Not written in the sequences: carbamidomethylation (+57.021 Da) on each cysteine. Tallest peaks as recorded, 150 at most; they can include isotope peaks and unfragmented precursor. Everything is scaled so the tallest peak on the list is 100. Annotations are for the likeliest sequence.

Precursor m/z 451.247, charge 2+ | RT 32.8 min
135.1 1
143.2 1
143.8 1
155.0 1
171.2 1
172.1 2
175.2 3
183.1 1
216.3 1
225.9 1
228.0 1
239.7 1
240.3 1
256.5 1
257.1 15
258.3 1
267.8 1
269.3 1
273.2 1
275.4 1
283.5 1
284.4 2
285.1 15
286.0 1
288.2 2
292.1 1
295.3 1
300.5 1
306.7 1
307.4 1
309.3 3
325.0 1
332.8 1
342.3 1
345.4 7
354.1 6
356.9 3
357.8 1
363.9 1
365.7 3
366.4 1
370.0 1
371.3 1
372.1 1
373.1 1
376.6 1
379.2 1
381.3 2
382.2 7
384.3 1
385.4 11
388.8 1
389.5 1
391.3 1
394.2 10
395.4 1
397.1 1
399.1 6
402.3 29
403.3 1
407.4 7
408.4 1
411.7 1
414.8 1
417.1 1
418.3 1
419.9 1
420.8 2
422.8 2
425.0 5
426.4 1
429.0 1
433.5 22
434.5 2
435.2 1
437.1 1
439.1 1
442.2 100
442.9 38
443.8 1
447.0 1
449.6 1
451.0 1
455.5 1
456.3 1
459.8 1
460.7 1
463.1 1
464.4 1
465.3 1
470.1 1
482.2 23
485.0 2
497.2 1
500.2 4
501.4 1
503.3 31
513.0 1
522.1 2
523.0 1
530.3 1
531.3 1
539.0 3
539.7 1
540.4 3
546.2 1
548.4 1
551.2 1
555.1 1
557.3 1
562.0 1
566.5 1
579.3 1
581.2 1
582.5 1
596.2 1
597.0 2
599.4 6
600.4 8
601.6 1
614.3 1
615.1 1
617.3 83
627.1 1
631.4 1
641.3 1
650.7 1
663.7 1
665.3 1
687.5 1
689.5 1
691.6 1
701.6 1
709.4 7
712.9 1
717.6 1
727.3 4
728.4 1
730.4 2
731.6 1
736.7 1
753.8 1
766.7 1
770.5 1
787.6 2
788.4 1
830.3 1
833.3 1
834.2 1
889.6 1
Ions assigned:
| m/z | ion |
|---|---|
| 175.2 | y1 +R |
| 288.2 | y2 +L |
| 345.4 | y3 +G |
| 402.3 | y4 +G |
| 503.3 | y5 +T |
| 617.3 | y6 +N |
| 309.3 | y6^2 |
| 730.4 | y7 +L |
| 365.7 | y7^2 |
| 394.2 | y8^2 +G |
| 422.8 | y9^2 +G |
| 285.1 | b4 |
| 399.1 | b5 +N |
| 500.2 | b6 +T |
| 727.3 | b9 +GGL |
| 599.4 | y6-H2O |
| 600.4 | y6-NH3 |
| 382.2 | b5-NH3 |
| 482.2 | b6-H2O |
| 540.4 | b7-NH3 |
| 709.4 | b9-H2O |
| 257.1 | a4 |
| 385.4 | y8-H2O^2 or y4-NH3 |
| 442.2 | parent-H2O^2 |
| 403.3 | y4 isotope |
| 601.6 | y6-NH3 isotope |
| 728.4 | b9 isotope |
| 731.6 | y7 isotope |
Possible peptides:
- GGGLNTGGLR - 99%
Formula: C36H64N14O13; Share of listed intensity explained: 73%; Bond coverage: 9 of 9; Protein: Uncharacterized protein (NPIL_72661, A0A8X6MMH5); Position in protein: 165-174; Species: Nephila pilipes; Neutral mass: 900.479 Da; Residues the ladder does not order: none

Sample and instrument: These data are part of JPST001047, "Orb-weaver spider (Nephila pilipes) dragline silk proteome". The analysed material came from Nephila pilipes. Sample conditions: material: dragline silk. Proteins were subjected to digestion with trypsin. Instrument = LTQ Orbitrap. Fragment masses are of low resolution, good to about 0.5 m/z.